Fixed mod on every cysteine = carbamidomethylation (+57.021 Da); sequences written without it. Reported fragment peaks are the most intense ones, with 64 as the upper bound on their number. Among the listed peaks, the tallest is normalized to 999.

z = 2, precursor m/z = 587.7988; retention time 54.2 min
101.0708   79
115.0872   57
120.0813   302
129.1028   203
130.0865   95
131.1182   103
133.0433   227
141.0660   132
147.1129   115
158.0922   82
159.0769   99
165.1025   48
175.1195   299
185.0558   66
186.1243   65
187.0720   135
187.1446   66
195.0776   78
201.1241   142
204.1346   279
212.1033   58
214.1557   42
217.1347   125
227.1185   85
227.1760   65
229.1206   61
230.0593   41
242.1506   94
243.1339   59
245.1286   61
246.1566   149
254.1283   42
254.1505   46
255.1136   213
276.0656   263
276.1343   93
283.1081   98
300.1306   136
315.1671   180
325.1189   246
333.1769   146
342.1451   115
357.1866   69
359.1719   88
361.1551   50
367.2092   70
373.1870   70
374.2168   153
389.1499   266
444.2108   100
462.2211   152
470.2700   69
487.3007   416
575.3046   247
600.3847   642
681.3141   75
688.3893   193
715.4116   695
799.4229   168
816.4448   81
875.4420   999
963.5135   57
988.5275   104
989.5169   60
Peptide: ADICDILQAR
Match confidence: almost certain
Modifications: only the fixed ones
Calculated mass: 1173.5812 Da
Precursor error: +1.6 ppm
Bonds covered: 8 of 9
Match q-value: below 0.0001
Source protein: Cell division protein FtsA (ftsA, A0AA87NKH5)
Residues whose order the peaks leave open: A1-D2
Peaks accounted for:
ion	m/z
imm Q	101.07
imm C(cam)	133.04
y1-NH3	158.09
a2	159.08
y1	175.12
b2	187.07
y2	246.16
y3-NH3	357.19
y3	374.22
internal-DIC	389.15
y4-NH3	470.27
y4	487.30
y5	600.38
y6	715.41
y7	875.44
y8	988.53

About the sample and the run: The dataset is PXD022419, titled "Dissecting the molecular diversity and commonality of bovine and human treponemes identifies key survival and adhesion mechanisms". Sample details: material: cell pellet. The protease here was trypsin. MS instrument: Q Exactive.